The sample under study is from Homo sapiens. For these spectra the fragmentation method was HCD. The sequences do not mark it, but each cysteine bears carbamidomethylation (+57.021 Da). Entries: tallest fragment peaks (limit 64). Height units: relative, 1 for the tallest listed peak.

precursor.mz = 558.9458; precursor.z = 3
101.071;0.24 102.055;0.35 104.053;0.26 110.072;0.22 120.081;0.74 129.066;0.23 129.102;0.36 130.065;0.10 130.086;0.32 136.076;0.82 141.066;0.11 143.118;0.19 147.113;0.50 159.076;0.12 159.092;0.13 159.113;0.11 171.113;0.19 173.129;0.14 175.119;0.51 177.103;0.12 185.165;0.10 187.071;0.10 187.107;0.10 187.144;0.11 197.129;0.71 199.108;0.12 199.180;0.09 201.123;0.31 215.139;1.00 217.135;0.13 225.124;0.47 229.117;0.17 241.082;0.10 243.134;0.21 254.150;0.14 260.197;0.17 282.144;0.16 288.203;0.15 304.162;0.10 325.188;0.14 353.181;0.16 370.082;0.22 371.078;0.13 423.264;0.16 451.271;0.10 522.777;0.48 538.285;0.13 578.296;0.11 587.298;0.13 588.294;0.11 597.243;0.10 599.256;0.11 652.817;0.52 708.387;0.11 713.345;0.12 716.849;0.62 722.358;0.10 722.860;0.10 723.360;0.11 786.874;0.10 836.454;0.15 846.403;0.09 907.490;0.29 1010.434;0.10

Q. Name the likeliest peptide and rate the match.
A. ELGAMEHAQAVDYIK [very strong, 99%]

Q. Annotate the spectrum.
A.
m/z 147.113: y1
m/z 260.197: y2
m/z 423.264: y3
m/z 538.285: y4
m/z 708.387: y6
m/z 836.454: y7
m/z 907.490: y8
m/z 522.777: y9^2
m/z 587.298: y10^2
m/z 652.817: y11^2
m/z 716.849: y13^2
m/z 243.134: b2
m/z 129.102: y1-18
m/z 130.086: y1-17
m/z 578.296: y10-18^2
m/z 225.124: b2-18
m/z 282.144: b3-18
m/z 353.181: b4-18
m/z 102.055: a1
m/z 215.139: a2
m/z 129.066: int(GA)
m/z 143.118: int(LG-28)
m/z 171.113: int(LG)
m/z 101.071: imm(Q)
m/z 104.053: imm(M)
m/z 110.072: imm(H)
m/z 136.076: imm(Y)

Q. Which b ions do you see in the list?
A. b2.

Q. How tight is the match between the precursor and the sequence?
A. Calc. m/z 558.9434, error +4.3 ppm.